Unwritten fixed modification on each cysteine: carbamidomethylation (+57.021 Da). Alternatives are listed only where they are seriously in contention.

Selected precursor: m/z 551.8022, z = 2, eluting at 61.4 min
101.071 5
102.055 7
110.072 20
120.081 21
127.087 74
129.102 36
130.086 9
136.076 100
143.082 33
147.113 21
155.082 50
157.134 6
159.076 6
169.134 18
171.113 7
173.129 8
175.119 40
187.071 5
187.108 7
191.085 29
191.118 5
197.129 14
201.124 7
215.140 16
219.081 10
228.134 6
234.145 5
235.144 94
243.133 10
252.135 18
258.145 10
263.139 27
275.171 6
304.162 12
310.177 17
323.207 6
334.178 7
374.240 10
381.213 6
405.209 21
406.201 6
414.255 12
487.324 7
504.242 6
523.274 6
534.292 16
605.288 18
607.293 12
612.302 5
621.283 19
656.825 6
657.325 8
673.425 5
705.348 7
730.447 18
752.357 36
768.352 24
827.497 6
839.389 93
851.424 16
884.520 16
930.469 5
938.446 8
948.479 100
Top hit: SMGPGSVIVQK
Match confidence: 0.90
Modified residues: none
Calculated monoisotopic mass: 1101.5852 Da
Error: +4.2 ppm
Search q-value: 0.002
Source protein: IF rod domain-containing protein (DPMN_148572, A0A9D4FB47)
Residues whose order the peaks leave open: S1-M2, S6-V7
Labelled peaks:
| m/z | ion |
|---|---|
| 129.10 | y1-H2O |
| 191.09 | a2 |
| 147.11 | y1 |
| 730.45 | y7 |
| 884.52 | y9 |
| 414.26 | y8++ |
| 219.08 | b2 |
| 374.24 | y3 |
| 258.15 | y2-NH3 |
| 130.09 | y1-NH3 |
| 487.32 | y4 |
| 275.17 | y2 |
| 827.50 | y8 |
| 673.43 | y6 |
| 101.07 | imm. Q |

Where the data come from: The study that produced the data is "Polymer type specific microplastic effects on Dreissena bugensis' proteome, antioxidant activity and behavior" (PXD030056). The sample analysed here came from Dreissena rostriformis bugensis. The sample: material: digestive gland. Digestion protease: trypsin. MS/MS acquired on Q Exactive HF-X.